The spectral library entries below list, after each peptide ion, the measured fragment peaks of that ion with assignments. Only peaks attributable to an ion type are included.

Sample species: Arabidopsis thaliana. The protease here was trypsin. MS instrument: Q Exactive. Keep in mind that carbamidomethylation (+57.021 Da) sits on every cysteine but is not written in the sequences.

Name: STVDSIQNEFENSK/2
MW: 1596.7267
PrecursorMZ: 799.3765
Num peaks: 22
120.082 30 imm F
129.103 90 y1-H2O
147.114 42 y1
161.093 51 a2
171.077 48 b2-H2O
189.088 100 b2
234.146 41 y2
270.147 73 b3-H2O
302.137 30 internal VDS
348.191 54 y3
385.174 29 b4-H2O
472.207 29 b5-H2O
477.233 47 y4
624.302 70 y5
753.348 39 y6
867.391 98 y7
977.438 39 y8-H2O
978.424 98 y8-NH3
995.448 94 y8
1108.533 43 y9
1195.567 59 y10
1310.598 89 y11
Confidence: secure, 99%